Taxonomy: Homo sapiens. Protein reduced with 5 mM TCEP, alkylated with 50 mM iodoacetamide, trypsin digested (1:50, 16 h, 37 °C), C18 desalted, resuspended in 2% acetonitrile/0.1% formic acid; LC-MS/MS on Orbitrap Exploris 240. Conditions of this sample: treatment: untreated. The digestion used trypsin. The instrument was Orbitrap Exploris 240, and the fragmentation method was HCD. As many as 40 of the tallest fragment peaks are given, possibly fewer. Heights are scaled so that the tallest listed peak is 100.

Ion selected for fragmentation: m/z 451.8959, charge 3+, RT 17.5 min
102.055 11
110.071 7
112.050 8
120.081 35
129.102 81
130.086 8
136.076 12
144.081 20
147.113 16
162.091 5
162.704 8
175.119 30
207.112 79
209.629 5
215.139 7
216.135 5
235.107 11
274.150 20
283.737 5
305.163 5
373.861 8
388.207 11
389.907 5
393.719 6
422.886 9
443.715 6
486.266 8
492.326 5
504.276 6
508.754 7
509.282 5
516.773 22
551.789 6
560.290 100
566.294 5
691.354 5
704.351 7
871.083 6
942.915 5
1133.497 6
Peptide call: SFSKEVEERSR (confident)
Elemental formula: C56H92N18O21; Intensity explained: 57%; Bond coverage: 7 of 10
Labelled peaks: 175.119 y(1), 209.629 y(3)++, 274.150 y(4)++, 388.207 y(6)++, 516.773 y(8)++, 560.290 y(9)++, 373.861 y(9)+++, 422.886 y(10)+++, 235.107 b(2), 443.715 y(7)-H2O++, 207.112 a(2), 216.135 int. SK, 102.055 Imm-E, 120.081 Imm-F